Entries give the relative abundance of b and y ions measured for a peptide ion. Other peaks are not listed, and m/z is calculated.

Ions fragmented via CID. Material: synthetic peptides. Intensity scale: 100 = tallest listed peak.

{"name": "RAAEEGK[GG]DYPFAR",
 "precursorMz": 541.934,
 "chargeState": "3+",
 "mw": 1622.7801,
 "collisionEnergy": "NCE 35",
 "mz_values": [175.119, 228.146, 246.156, 279.138, 299.183, 327.174, 393.224, 428.225, 486.231, 490.277, 505.756, 534.267, 557.268, 567.762, 598.788, 614.289, 616.289, 653.341, 689.823, 725.341, 734.347, 768.367, 856.427, 971.454, 1134.517],
 "intensity_values": [3, 2, 12, 1, 7, 5, 10, 44, 28, 100, 9, 11, 34, 20, 6, 17, 4, 46, 3, 4, 1, 53, 4, 3, 2],
 "assignment": ["y1", "b2", "y2", "b5++", "b3", "y5++", "y3", "b4", "b8++", "y4", "y7++", "y8++", "b5", "b9++", "y9++", "b6", "b10++", "y5", "b11++", "b12++", "y12++", "y6", "b7", "b8", "b9"]}

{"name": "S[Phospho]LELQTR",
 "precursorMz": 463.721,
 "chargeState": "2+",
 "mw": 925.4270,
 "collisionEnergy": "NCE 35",
 "mz_values": [175.119, 259.158, 276.167, 281.090, 323.680, 380.222, 404.225, 410.132, 517.309, 523.216, 646.352, 651.275, 752.323],
 "intensity_values": [18, 1, 62, 36, 5, 2, 56, 68, 100, 29, 45, 23, 25],
 "assignment": ["y1", "y4++", "y2", "b2", "y5++", "y6++", "y3", "b3", "y4", "b4", "y5", "b5", "b6"]}

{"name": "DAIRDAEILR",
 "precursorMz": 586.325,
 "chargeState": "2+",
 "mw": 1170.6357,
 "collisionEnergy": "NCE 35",
 "mz_values": [175.119, 288.203, 401.287, 436.751, 456.257, 493.293, 499.269, 528.812, 530.330, 571.283, 601.367, 642.321, 716.394, 771.363, 884.447, 997.531],
 "intensity_values": [3, 1, 14, 1, 5, 2, 1, 100, 2, 11, 17, 1, 11, 15, 8, 10],
 "assignment": ["y1", "y2", "y3", "y7++", "b4", "y8++", "b9++", "y9++", "y4", "b5", "y5", "b6", "y6", "b7", "b8", "b9"]}

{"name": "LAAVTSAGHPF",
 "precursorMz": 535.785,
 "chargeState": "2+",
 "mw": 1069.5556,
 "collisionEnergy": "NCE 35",
 "mz_values": [166.086, 185.128, 256.166, 263.139, 264.632, 355.234, 400.198, 408.206, 443.725, 453.246, 456.282, 457.219, 479.243, 528.257, 543.314, 614.351, 615.289, 671.372, 716.336, 808.431, 815.405, 886.442, 905.484, 957.479],
 "intensity_values": [3, 13, 23, 14, 2, 24, 8, 2, 9, 22, 12, 38, 3, 15, 2, 14, 41, 9, 100, 16, 20, 36, 2, 2],
 "assignment": ["y1", "b2", "b3", "y2", "y5++", "b4", "y3", "y8++", "y9++", "b10++", "b5", "y4", "y10++", "y5", "b6", "b7", "y6", "b8", "y7", "b9", "y8", "y9", "b10", "y10"]}